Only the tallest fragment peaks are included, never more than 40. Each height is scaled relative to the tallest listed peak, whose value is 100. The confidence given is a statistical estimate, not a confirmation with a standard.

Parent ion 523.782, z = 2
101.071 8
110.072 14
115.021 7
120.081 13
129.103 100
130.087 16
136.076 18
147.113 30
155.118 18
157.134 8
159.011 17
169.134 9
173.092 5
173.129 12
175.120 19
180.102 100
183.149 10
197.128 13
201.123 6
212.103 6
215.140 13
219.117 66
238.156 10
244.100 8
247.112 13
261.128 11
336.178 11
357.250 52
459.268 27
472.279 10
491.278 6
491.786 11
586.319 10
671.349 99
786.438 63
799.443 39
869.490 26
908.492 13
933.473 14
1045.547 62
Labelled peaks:
y1 147.113
y3 357.250
y4 472.279
y5 586.319
y7 786.438
y8 933.473
b2 261.128
y1-H2O 129.103
y1-NH3 130.087
b2-CH4SO 197.128
precursor-CH4SO++ 491.786
Call: IM[Oxidation]SLNDPLK
Estimated confidence: 0.99
Modified residues: oxidation on M2; Intensity explained: 33%; Observed mass: 1045.549 Da; Order not fixed by the main ion series: S3-L4, P7-L8

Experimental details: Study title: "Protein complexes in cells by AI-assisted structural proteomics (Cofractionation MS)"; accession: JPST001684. The sample was taken from Bacillus subtilis subsp. subtilis str. 168. Conditions of this sample: strain: 168. The proteins were cleaved with trypsin. These spectra were measured on Q Exactive.